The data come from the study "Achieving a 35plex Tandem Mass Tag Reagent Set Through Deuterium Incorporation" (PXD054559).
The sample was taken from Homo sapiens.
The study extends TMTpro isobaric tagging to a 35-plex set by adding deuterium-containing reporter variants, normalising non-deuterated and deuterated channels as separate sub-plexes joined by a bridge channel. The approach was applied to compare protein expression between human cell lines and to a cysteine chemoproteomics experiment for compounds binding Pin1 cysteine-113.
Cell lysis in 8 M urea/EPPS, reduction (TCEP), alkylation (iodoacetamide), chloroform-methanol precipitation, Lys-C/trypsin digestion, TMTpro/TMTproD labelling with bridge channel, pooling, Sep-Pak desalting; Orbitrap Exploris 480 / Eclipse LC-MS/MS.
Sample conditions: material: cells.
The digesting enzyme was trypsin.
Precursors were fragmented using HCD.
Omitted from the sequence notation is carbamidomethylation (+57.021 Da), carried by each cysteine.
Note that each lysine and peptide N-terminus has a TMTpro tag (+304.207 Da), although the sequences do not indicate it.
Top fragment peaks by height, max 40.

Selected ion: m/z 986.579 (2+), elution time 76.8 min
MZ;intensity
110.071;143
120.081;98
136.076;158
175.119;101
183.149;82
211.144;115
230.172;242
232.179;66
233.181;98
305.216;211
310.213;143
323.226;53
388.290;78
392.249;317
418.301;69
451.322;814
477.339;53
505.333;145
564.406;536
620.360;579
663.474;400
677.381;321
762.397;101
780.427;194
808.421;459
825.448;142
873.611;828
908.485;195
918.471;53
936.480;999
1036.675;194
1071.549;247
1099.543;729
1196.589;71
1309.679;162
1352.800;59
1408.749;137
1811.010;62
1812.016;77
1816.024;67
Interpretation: SIDGMQYPIVIK
Match probability: 99%
Matched intensity: 85%
Bonds covered: 11 of 11
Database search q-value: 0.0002
Protein: L-2-hydroxyglutarate dehydrogenase, mitochondrial (L2HGDH, Q9H9P8)
Residues the ladder does not order: none
Explained peaks: 936.48 (b6); 873.61 (y5); 451.32 (y1); 1099.54 (b7); 620.36 (b3); 564.41 (y2); 808.42 (b5); 663.47 (y3); 677.38 (b4); 392.25 (b1); 1071.55 (a7); 305.22 (whole tag); 908.49 (a6); 1036.68 (y6); 780.43 (a5); 1309.68 (b9); 136.08 (immonium Y); 505.33 (b2); 310.21 (internal PIV); 1408.75 (b10); 211.14 (internal PI); 183.15 (internal PI-CO); 1196.59 (b8); 1352.80 (y9); 477.34 (a2); 918.47 (b6-H2O)